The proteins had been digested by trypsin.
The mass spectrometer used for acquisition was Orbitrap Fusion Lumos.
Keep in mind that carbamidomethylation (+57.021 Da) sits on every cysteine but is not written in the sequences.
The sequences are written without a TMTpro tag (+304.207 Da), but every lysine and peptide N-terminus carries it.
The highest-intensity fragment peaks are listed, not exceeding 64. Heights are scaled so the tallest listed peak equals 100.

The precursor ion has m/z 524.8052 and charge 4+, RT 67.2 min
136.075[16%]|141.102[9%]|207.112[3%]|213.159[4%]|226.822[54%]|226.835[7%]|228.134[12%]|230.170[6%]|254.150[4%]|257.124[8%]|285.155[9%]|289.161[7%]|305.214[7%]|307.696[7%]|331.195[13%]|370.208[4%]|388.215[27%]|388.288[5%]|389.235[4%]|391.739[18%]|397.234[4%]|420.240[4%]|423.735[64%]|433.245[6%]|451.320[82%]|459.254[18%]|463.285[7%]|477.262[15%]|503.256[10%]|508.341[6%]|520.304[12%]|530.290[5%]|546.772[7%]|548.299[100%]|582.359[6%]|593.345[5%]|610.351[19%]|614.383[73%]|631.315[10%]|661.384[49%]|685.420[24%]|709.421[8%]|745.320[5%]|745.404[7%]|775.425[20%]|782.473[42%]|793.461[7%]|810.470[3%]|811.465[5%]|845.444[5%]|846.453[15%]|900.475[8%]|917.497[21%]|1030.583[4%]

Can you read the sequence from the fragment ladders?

Neutral mass 2095.192 Da (precursor m/z 524.8052, 4+).

y series, C-terminal residue first, counted from water plus a proton (19.018):
y1 451.320: +432.302 = K(+304.21)
y2 614.383: +163.063 = Y
y3 685.420: +71.037 = A
y4 782.473: +97.053 = P
From the last y ion to the whole peptide (MH+): 1313.73 = a gap of unknown composition

b fragments, read from the N-terminus, starting with one proton (1.007):
b1 420.240: +419.233 = maybe D, after taking off the terminal +304.21
b2 477.262: +57.022 = G
b3 548.299: +71.037 = A
b4 661.384: +113.085 = L/I
b5 775.425: +114.041 = N
b7 917.497: +142.072 = maybe A + A
b8 1030.583: +113.086 = L/I

Across the two ladders, b 1030.583 to the complement of y 782.473: 284.15 = perhaps Q + R (order unknown)

Reading, N- to C-terminus: (419.233 Da)GALN(142.072 Da)L(284.15 Da)PAYK (unresolved stretches are given as masses). Mass does not tell L from I, so L stands for either.

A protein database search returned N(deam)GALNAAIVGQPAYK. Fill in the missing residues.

(tmtpro)-N(deam) weighs 419.234, for the gap of 419.233.
AA weighs 142.074, for the gap of 142.072.
VGQ weighs 284.148, for the gap of 284.15.
Its calculated mass is 2095.192 Da, and the precursor gives 2095.192.

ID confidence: very high, 99%
Ion assignments:
m/z 136.075: Imm-Y
m/z 213.159: internal IV
m/z 228.134: internal LN
m/z 257.124: internal NAA
m/z 285.155: internal VGQ
m/z 305.214: cleaved tag
m/z 307.696: y2²⁺
m/z 370.208: internal ALNA
m/z 391.739: y4²⁺
m/z 420.240: b1
m/z 451.320: y1
m/z 459.254: b2-H2O
m/z 477.262: b2
m/z 520.304: prec-H2O⁴⁺
m/z 530.290: b3-H2O
m/z 548.299: b3
m/z 614.383: y2
m/z 661.384: b4
m/z 685.420: y3
m/z 775.425: b5
m/z 782.473: y4
m/z 810.470: y13²⁺
m/z 900.475: b7-NH3
m/z 917.497: b7
m/z 1030.583: b8